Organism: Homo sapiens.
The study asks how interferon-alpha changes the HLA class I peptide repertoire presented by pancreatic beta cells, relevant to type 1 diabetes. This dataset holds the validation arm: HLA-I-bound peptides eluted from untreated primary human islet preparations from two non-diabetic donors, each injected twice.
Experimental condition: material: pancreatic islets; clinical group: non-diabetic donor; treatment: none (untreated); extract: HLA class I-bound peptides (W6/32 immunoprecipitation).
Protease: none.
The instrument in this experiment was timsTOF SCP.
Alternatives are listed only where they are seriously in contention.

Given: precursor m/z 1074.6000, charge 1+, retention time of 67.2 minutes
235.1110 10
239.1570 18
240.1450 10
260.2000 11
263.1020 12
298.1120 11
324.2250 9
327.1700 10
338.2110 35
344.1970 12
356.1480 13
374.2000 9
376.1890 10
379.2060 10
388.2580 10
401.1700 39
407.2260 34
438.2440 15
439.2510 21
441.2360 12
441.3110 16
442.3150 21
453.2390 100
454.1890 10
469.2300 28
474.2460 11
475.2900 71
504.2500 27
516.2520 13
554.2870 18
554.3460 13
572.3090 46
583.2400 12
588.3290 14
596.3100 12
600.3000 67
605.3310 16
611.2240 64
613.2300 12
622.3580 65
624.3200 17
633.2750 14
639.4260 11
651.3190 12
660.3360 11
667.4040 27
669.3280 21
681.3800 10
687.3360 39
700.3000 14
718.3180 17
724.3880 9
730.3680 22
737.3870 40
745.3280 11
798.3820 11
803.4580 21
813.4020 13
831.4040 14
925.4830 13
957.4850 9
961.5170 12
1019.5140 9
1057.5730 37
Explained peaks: 260.2000 y2+; 388.2580 y3+; 475.2900 y4+; 622.3580 y5+; 737.3870 y6+; 338.2110 b3+; 453.2390 b4+; 600.3000 b5+; 687.3360 b6+; 605.3310 y5-NH3+; 669.3280 b6-H2O+; 798.3820 b7-NH3+; 925.4830 b8-H2O+; 572.3090 a5+; 1057.5730 precursor-NH3+; 344.1970 SQK internal; 376.1890 LDF internal
Sequence: [Gln->pyro-Glu]-QLLDFSQKL
Chance of being right: 0.99
Close rivals: none found
Modified residues: cyclisation to pyroglutamate on the N-terminus
Mass error: +15.8 ppm
Share of listed intensity explained: 44%
Bonds covered: 5 of 8
Protein: Exportin-1 (XPO1, O14980)
Residues: 15-23
Species: Homo sapiens
Residues whose order the peaks leave open: Q1-L3, K8-L9